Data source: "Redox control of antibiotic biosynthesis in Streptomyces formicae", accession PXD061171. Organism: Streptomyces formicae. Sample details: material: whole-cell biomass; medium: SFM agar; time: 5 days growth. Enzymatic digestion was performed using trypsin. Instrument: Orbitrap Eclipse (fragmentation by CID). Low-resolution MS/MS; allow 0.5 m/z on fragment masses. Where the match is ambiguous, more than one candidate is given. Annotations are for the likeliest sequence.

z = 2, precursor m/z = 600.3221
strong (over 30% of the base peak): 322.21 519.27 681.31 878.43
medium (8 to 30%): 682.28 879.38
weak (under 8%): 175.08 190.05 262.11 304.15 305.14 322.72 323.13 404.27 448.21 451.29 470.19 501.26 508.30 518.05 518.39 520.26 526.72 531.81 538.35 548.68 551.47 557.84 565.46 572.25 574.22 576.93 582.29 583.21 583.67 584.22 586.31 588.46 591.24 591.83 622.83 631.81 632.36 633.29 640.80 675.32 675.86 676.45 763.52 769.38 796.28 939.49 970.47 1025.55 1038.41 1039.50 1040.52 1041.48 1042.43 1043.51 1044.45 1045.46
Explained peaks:
| m/z | ion |
|---|---|
| 519.27 | b_2 |
| 681.31 | y_5 |
| 878.43 | b_5 |
| 322.21 | y_2 |
| 682.28 | y_5+i |
| 879.38 | b_5+i |
| 520.26 | b_2+i |
| 591.24 | precursor-18^2 |
| 305.14 | y_2-17 |
| 404.27 | b_1 |
| 588.46 | a_3 |
Match: [TMTpro]-VDPFDFR - 99%
Formula: C50[13C]7H83N11[15N]2O15; Calculated mass: 1198.6307 Da; Share of listed intensity explained: 79%; Measured neutral mass: 1198.630 Da; Stretches of unproven order: P3-D5, F6-R7